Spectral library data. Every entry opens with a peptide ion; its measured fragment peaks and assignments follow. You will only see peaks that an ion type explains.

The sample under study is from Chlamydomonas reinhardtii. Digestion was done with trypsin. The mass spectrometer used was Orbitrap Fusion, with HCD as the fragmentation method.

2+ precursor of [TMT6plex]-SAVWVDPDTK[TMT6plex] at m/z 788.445
230.170 : 27.92 tag ion
317.203 : 8.36 b1
360.245 : 3.04 a2
370.230 : 2.33 b2-H2O
376.275 : 12.07 y1
388.240 : 21.77 b2
459.313 : 9.08 a3
477.324 : 41.47 y2
487.308 : 37.45 b3
592.355 : 2.77 y3
645.393 : 5.95 a4
671.394 : 3.01 y4-H2O
673.387 : 24.93 b4
689.404 : 100.00 y4
744.457 : 2.10 a5
772.455 : 16.86 b5
779.433 : 6.48 prec-H2O^2+
804.431 : 15.74 y5
886.479 : 2.85 y6-NH3
887.484 : 79.38 b6
903.499 : 11.31 y6
1089.574 : 21.22 y7
1099.560 : 15.72 b8
1188.652 : 4.79 y8
1259.692 : 3.25 y9
How sure: almost certain, 99%

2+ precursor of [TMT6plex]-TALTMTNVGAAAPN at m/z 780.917
104.053 : 2.60 M immonium
133.061 : 9.87 y1
141.102 : 4.04 int AP-CO
169.097 : 6.68 int AP
186.124 : 3.01 int NV-CO
213.087 : 9.12 y2-NH3
214.119 : 3.32 int NV
216.098 : 4.11 int TN
230.114 : 100.00 y2
230.169 : 12.02 tag ion
301.151 : 9.06 y3
402.256 : 5.25 b2
515.341 : 14.38 b3
598.379 : 4.17 b4-H2O
616.389 : 20.72 b4
719.438 : 2.74 a5
729.423 : 2.42 b5-H2O
747.427 : 23.86 b5
820.478 : 2.32 a6
830.461 : 7.58 b6-H2O
848.477 : 20.01 b6
934.526 : 3.64 a7
944.516 : 7.54 b7-H2O
962.520 : 47.12 b7
1061.589 : 24.41 b8
1118.613 : 14.76 b9
1189.648 : 27.37 b10
1260.685 : 30.05 b11
1331.721 : 14.87 b12
How sure: almost certain, 99%

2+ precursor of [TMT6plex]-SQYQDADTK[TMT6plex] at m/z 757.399
136.076 : 33.89 Y immonium
230.170 : 50.32 tag ion
317.202 : 8.82 b1
376.276 : 100.00 y1
445.260 : 12.49 b2
477.324 : 37.51 y2
663.389 : 23.03 y4
736.378 : 8.77 b4
748.386 : 10.83 prec-H2O^2+
748.880 : 19.61 prec-NH3^2+
778.407 : 10.20 y5
851.404 : 28.23 b5
1037.479 : 38.51 b7
1069.539 : 16.36 y7
How sure: almost certain, 99%